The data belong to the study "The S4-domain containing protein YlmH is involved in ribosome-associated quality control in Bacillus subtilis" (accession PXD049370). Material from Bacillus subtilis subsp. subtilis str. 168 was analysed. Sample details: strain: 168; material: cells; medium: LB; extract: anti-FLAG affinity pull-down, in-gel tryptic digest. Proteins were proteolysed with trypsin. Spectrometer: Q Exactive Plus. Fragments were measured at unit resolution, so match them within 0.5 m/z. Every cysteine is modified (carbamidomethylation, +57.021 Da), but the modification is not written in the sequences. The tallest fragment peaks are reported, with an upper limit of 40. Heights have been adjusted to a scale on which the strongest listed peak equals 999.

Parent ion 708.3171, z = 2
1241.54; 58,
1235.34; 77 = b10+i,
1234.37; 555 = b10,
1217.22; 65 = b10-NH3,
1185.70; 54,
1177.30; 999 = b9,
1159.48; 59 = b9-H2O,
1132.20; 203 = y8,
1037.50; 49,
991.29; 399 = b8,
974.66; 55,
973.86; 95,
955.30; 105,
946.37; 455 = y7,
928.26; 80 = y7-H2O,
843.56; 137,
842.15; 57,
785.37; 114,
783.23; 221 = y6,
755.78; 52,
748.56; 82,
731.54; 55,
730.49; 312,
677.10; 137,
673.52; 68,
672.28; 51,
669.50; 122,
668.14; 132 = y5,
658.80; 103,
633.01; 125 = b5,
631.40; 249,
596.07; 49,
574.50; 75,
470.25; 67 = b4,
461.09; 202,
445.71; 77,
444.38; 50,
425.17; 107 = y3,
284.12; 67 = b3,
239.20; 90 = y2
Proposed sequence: VLAWYDNEWGY, 0.99
Modifications: none | Chemical formula: C69H86N14O19 | Calculated mass: 1414.6194 Da | Precursor mass error: +0.2 ppm | Species: Bacillus subtilis | Neutral mass: 1414.620 Da | Stretches of unproven order: V1-A3, N7-E8